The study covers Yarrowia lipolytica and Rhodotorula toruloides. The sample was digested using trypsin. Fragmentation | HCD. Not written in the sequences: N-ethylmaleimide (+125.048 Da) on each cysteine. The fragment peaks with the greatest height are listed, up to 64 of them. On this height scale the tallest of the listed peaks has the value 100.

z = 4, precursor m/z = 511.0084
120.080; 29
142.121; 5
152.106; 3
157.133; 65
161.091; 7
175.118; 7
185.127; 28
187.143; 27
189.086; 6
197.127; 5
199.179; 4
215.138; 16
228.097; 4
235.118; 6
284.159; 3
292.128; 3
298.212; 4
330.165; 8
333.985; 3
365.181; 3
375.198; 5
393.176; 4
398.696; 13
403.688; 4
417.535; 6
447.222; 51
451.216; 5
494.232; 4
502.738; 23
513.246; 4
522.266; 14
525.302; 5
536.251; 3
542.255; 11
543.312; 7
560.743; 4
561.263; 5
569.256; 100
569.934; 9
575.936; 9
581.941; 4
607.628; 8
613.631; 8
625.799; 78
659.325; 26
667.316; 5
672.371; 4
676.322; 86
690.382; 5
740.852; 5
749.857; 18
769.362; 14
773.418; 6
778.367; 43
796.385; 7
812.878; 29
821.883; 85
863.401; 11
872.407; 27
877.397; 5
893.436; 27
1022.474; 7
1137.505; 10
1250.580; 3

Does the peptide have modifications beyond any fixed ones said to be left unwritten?
No, there is none to report.

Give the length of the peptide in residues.
18 residues in total.

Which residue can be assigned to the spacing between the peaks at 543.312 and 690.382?
The gap amounts to 147.070; the matching residue is phenylalanine (F) at residue mass 147.068.

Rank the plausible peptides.
ALLTSGFTLDEPHHFAER
Chance of being right: 99%

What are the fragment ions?
y1 at 175.118 | y3 at 375.198 | y4 at 522.266 | y5 at 659.325 | y5++ at 330.165 | y6 at 796.385 | y6++ at 398.696 | y7 at 893.436 | y7++ at 447.222 | y8 at 1022.474 | y9 at 1137.505 | y9++ at 569.256 | y10 at 1250.580 | y10++ at 625.799 | y10+++ at 417.535 | y11++ at 676.322 | y11+++ at 451.216 | y12++ at 749.857 | y13++ at 778.367 | y14++ at 821.883 | y15++ at 872.407 | y15+++ at 581.941 | b2 at 185.127 | b3 at 298.212 | b6 at 543.312 | b7 at 690.382 | y8-H2O++ at 502.738 | y9-NH3++ at 560.743 | y11-H2O++ at 667.316 | y12-H2O++ at 740.852 | y13-H2O++ at 769.362 | y14-H2O++ at 812.878 | y15-H2O++ at 863.401 | b6-H2O at 525.302 | b7-H2O at 672.371 | b8-H2O at 773.418 | a2 at 157.133 | TS-CO internal at 161.091 | LT-CO internal at 187.143 | TS internal at 189.086 | LT-H2O internal at 197.127 | LT internal at 215.138 | PH internal at 235.118 | SGF internal at 292.128 | TSGF internal at 393.176 | Imm-F at 120.080

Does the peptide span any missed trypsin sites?
None present.

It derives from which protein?
Hsp90 protein-domain containing protein (AAT19DRAFT_11492, A0A2S9ZWY4, Rhodotorula toruloides), residues 737 to 754; the same sequence is also encoded elsewhere (other genes: 4).

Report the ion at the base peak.
m/z 569.256 is labelled y9++, which refers to the last 9 residues (DEPHHFAER), charge 2+.